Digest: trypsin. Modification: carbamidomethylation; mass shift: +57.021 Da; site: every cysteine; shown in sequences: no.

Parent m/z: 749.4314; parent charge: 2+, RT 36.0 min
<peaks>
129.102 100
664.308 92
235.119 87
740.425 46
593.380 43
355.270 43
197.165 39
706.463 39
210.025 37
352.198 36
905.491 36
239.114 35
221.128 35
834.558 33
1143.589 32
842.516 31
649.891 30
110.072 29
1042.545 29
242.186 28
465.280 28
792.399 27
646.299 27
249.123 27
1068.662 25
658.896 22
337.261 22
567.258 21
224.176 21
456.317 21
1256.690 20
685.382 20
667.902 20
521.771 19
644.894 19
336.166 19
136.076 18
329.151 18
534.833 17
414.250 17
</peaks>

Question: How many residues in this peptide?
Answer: 12 residues in total.

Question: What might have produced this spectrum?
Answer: KLITHLKPHTFY, 99%

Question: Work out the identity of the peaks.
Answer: imm(H) at 110.072, imm(Y) at 136.076, internal-TF-CO at 221.128, b(2)-H2O at 224.176, internal-PH at 235.119, internal-TH at 239.114, b(2) at 242.186, internal-TF at 249.123, y(2) at 329.151, internal-PHT at 336.166, b(3)-H2O at 337.261, internal-ITH at 352.198, b(3) at 355.270, b(4) at 456.317, internal-LITH at 465.280, y(8)++ at 521.771, b(9)++ at 534.833, y(4) at 567.258, b(5) at 593.380, y(5)-H2O at 646.299, b(11)-H2O++ at 649.891, b(11)++ at 658.896, y(5) at 664.308, y(11)++ at 685.382, b(6) at 706.463, precursor-H2O++ at 740.425, y(6) at 792.399, b(7) at 834.558, y(7) at 905.491, y(8) at 1042.545, b(9) at 1068.662, y(9) at 1143.589, y(10) at 1256.690

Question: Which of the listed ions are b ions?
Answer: b2, b3, b4, b5, b6, b7, b9 and b11.

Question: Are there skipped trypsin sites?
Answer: Missed sites: 1, after K1.

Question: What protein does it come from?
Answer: Receptor-type tyrosine-protein phosphatase S (Ptprs, B0V2N1, Mus musculus), residues 1059 to 1070 (shared; other genes: 4).